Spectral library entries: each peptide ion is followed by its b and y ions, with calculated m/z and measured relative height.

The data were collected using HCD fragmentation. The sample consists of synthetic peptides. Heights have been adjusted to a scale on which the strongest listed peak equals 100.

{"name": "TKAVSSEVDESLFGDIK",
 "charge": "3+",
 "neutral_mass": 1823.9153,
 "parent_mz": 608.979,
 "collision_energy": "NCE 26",
 "x": [147.113, 230.150, 260.197, 290.160, 301.187, 346.703, 352.185, 375.224, 390.219, 400.255, 401.719, 432.245, 454.740, 459.232, 487.287, 512.253, 523.754, 561.787, 567.270, 574.320, 579.314, 623.812, 626.309, 692.398, 697.346, 703.362, 713.341, 779.430, 783.370, 798.394, 802.430, 908.472, 917.457, 1023.499, 1046.500, 1122.568, 1133.532, 1246.616, 1251.610, 1565.733],
 "i": [8.7, 10.3, 22.2, 2.7, 2.8, 4.3, 7.8, 4.6, 2.0, 21.2, 3.1, 38.8, 1.2, 9.8, 7.8, 2.2, 5.3, 3.0, 5.7, 5.1, 100.0, 1.4, 0.3, 35.5, 0.5, 54.4, 1.2, 55.1, 1.4, 0.8, 17.8, 22.6, 16.8, 39.9, 6.3, 6.1, 9.9, 3.8, 0.4, 0.3],
 "annotation": ["y1", "b2", "y2", "y5^2", "b3", "y6^2", "b7^2", "y3", "y7^2", "b4", "b8^2", "y4", "y8^2", "b9^2", "b5", "y9^2", "b10^2", "y10^2", "b11^2", "b6", "y5", "b12^2", "y11^2", "y6", "b13^2", "b7", "y13^2", "y7", "b15^2", "y15^2", "b8", "y8", "b9", "y9", "b10", "y10", "b11", "b12", "y11", "b15"]}

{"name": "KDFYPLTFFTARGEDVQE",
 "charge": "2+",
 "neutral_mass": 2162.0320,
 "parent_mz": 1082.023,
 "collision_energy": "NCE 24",
 "x": [244.129, 276.119, 375.187, 391.198, 554.261, 651.314, 764.398, 805.396, 832.380, 837.420, 865.445, 886.928, 894.933, 944.467, 1004.464, 1008.497, 1012.514, 1151.533, 1159.582, 1298.601, 1399.649, 1609.786],
 "i": [33.8, 12.9, 6.9, 14.3, 100.0, 8.9, 21.1, 21.5, 7.9, 7.8, 19.8, 8.4, 66.9, 46.9, 11.4, 68.8, 10.3, 22.5, 7.3, 13.1, 16.4, 14.2],
 "annotation": ["b2", "y2", "y3", "b3", "b4", "b5", "b6", "y14^2", "y7", "b14^2", "b7", "y15^2", "b15^2", "b16^2", "y9", "b17^2", "b8", "y10", "b9", "y11", "y12", "y14"]}

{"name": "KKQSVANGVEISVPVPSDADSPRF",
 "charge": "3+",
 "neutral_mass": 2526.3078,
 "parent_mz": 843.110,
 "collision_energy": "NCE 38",
 "x": [129.102, 166.086, 257.197, 419.240, 456.767, 472.288, 496.228, 506.272, 571.356, 594.288, 642.393, 692.336, 756.436, 807.363, 813.458, 894.395, 912.526, 991.448, 1041.569, 1187.569],
 "i": [95.7, 23.0, 8.7, 18.9, 5.9, 8.4, 19.5, 88.9, 9.1, 5.3, 6.1, 46.5, 8.4, 11.9, 10.5, 23.9, 18.9, 76.7, 15.2, 100.0],
 "annotation": ["b2^2", "y1", "b2", "y3", "b9^2", "b4", "y9^2", "y4", "b5", "y11^2", "b6", "y6", "b7", "y7", "b8", "y8", "b9", "y9", "b10", "y11"]}

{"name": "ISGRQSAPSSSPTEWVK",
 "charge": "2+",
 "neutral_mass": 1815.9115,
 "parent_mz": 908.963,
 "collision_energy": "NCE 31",
 "x": [147.113, 246.181, 432.261, 629.337, 693.336, 700.374, 759.404, 786.376, 971.490, 1058.522, 1117.552, 1385.666],
 "i": [43.9, 50.5, 53.4, 11.1, 34.2, 79.2, 32.9, 40.7, 32.4, 70.5, 42.1, 100.0],
 "annotation": ["y1", "y2", "y3", "b6", "b14^2", "b7", "y6", "b15^2", "b10", "b11", "y10", "b14"]}

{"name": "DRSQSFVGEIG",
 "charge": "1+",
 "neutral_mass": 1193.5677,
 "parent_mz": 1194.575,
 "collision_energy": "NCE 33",
 "x": [189.123, 272.135, 359.167, 375.187, 474.256, 487.226, 574.258, 621.324, 708.356, 721.326, 820.395, 877.416, 1006.459, 1079.548, 1119.543],
 "i": [1.7, 13.5, 12.5, 1.4, 1.4, 7.1, 5.6, 1.4, 1.6, 6.4, 9.0, 5.2, 43.6, 100.0, 8.5],
 "annotation": ["y2", "b2", "b3", "y4", "y5", "b4", "b5", "y6", "y7", "b6", "b7", "b8", "b9", "y10", "b10"]}

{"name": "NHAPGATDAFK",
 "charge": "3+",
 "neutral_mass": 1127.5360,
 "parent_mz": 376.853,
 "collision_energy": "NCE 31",
 "x": [147.113, 252.109, 294.181, 323.146, 365.218, 477.220, 480.245],
 "i": [41.0, 77.1, 22.7, 100.0, 26.5, 20.9, 16.2],
 "annotation": ["y1", "b2", "y2", "b3", "y3", "b5", "y4"]}

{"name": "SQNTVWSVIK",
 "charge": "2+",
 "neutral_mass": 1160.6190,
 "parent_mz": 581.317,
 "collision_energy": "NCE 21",
 "x": [147.113, 216.098, 260.197, 330.141, 359.265, 431.188, 446.297, 530.257, 537.801, 632.377, 716.336, 731.445, 803.368, 832.493, 902.437, 946.536, 1015.521],
 "i": [13.9, 79.8, 8.1, 10.3, 1.8, 12.3, 17.9, 10.8, 3.7, 43.9, 5.8, 25.3, 2.2, 27.1, 2.3, 100.0, 4.2],
 "annotation": ["y1", "b2", "y2", "b3", "y3", "b4", "y4", "b5", "y9^2", "y5", "b6", "y6", "b7", "y7", "b8", "y8", "b9"]}

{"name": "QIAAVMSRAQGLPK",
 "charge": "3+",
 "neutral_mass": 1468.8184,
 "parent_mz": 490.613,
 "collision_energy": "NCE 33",
 "x": [147.113, 242.150, 244.166, 313.187, 357.250, 385.238, 414.271, 428.754, 494.274, 542.330, 543.808, 579.327, 613.367, 614.845, 662.364, 671.387, 856.500, 987.540, 1086.609],
 "i": [13.1, 8.5, 100.0, 1.0, 1.6, 1.5, 2.9, 9.5, 43.8, 0.8, 43.1, 30.0, 13.6, 60.6, 2.0, 3.3, 2.5, 5.1, 0.9],
 "annotation": ["y1", "b2", "y2", "b3", "y3", "y7^2", "y4", "y8^2", "y9^2", "y5", "y10^2", "y11^2", "y6", "y12^2", "b13^2", "y13^2", "y8", "y9", "y10"]}

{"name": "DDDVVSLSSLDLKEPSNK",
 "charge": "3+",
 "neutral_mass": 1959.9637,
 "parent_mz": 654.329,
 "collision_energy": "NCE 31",
 "x": [147.113, 231.061, 261.156, 346.088, 445.157, 445.241, 565.806, 574.283, 609.322, 665.864, 702.378, 709.380, 758.914, 808.449, 815.462, 930.489, 1043.573, 1130.605, 1217.637],
 "i": [9.6, 34.0, 2.8, 100.0, 17.4, 26.6, 2.7, 11.6, 24.6, 11.6, 14.6, 39.6, 40.4, 3.3, 10.4, 16.1, 4.6, 9.5, 12.4],
 "annotation": ["y1", "b2", "y2", "b3", "b4", "y4", "y10^2", "y5", "y11^2", "y12^2", "y6", "y13^2", "y14^2", "y15^2", "y7", "y8", "y9", "y10", "y11"]}

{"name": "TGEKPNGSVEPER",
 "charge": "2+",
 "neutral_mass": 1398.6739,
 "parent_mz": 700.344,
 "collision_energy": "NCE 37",
 "x": [159.076, 175.119, 288.119, 401.214, 492.741, 530.257, 556.788, 629.325, 773.379, 887.422, 984.474],
 "i": [9.3, 6.6, 7.0, 19.7, 4.8, 5.7, 10.3, 3.3, 7.5, 8.7, 100.0],
 "annotation": ["b2", "y1", "b3", "y3", "y9^2", "y4", "y10^2", "y5", "y7", "y8", "y9"]}

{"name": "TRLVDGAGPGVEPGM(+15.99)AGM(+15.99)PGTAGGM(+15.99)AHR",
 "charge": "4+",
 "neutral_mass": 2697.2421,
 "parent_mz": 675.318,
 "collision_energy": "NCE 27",
 "x": [175.119, 258.156, 312.178, 322.650, 357.201, 358.169, 371.240, 385.711, 408.693, 434.238, 462.749, 470.309, 485.730, 512.283, 516.224, 530.250, 559.238, 559.247, 576.804, 585.336, 587.272, 587.758, 623.277, 642.357, 643.619, 644.293, 662.626, 696.794, 713.394, 715.330, 725.305, 770.416, 773.832, 816.378, 838.353, 873.400, 916.398, 924.490, 964.924, 970.452, 1023.558, 1152.601, 1174.509],
 "i": [5.5, 1.3, 1.5, 2.5, 0.9, 2.9, 1.1, 1.2, 1.5, 2.7, 16.6, 3.7, 15.9, 13.6, 44.0, 1.5, 2.3, 2.3, 9.2, 9.3, 3.4, 4.6, 6.8, 3.3, 4.5, 16.5, 2.2, 2.8, 19.5, 8.3, 6.6, 37.7, 100.0, 5.3, 7.1, 2.0, 3.3, 24.5, 1.6, 14.2, 10.3, 24.9, 1.4],
 "annotation": ["y1", "b2", "y2", "y6^2", "b7^2", "y7^2", "b3", "b8^2", "y8^2", "b9^2", "b10^2", "b4", "y10^2", "b11^2", "y16^3", "y4", "y17^3", "y11^2", "b12^2", "b5", "y5", "y12^2", "y13^2", "b6", "y20^3", "y6", "y21^3", "y14^2", "b7", "y7", "y15^2", "b8", "y16^2", "y8", "y17^2", "y9", "y19^2", "b10", "y20^2", "y10", "b11", "b12", "y12"]}

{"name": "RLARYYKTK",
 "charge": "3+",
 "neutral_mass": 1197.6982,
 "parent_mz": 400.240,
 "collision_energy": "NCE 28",
 "x": [147.113, 248.160, 249.169, 412.232, 476.280, 521.806, 526.804],
 "i": [23.4, 14.6, 12.0, 7.8, 100.0, 6.8, 17.5],
 "annotation": ["y1", "y2", "b4^2", "b6^2", "b7^2", "y8^2", "b8^2"]}

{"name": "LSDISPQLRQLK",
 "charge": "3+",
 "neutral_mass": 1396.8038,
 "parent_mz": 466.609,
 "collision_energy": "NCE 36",
 "x": [147.113, 201.123, 316.150, 441.780, 485.296, 541.838, 544.357, 599.351, 642.867, 657.441, 785.499, 882.552, 969.584, 1082.668],
 "i": [19.8, 79.1, 20.6, 78.3, 37.4, 4.5, 13.0, 6.0, 5.3, 10.9, 17.6, 100.0, 50.0, 4.8],
 "annotation": ["y1", "b2", "b3", "y7^2", "y8^2", "y9^2", "y4", "y10^2", "y11^2", "y5", "y6", "y7", "y8", "y9"]}